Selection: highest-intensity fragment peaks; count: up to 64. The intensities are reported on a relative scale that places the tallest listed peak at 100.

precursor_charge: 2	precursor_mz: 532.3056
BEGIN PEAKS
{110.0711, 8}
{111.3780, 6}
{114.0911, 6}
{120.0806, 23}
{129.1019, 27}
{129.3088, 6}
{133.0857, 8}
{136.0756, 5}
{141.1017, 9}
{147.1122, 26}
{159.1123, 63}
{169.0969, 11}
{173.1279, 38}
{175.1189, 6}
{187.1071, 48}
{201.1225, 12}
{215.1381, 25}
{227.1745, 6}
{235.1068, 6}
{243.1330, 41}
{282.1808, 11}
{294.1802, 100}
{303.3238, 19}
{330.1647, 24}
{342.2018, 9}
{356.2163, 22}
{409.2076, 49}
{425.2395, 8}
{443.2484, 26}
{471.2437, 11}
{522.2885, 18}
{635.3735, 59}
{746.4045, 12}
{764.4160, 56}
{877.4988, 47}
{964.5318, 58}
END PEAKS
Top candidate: VSLELIDFK
How sure: confident, 99%
Explained intensity: 90%
Protein: Sensory/regulatory protein RpfC (NAMH_1274, B9L5M9)
Location: 461-469
Precursor neutral mass: 1062.597 Da
Order not fixed by the main ion series: none
Annotation: 294.1802 (y2); 159.1123 (a2); 635.3735 (y5); 964.5318 (y8); 764.4160 (y6); 409.2076 (y3); 187.1071 (b2); 877.4988 (y7); 243.1330 (internal-LE); 173.1279 (internal-SL-CO); 129.1019 (y1-H2O); 147.1122 (y1); 443.2484 (internal-SLEL); 215.1381 (internal-LE-CO); 330.1647 (internal-SLE); 120.0806 (F immonium); 356.2163 (internal-LEL); 522.2885 (y4); 201.1225 (internal-SL); 746.4045 (y6-H2O); 282.1808 (b3-H2O); 471.2437 (internal-ELID); 169.0969 (b2-H2O); 342.2018 (internal-LID); 227.1745 (internal-LI)

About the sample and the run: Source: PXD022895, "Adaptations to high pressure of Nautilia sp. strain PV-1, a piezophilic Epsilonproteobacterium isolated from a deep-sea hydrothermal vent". Species sampled: Nautilia sp. PV-1. Sample details: strain: PV-1; material: cells; genome: NZ_CP026530. The protease here was trypsin. Instrument for these spectra: Q Exactive HF.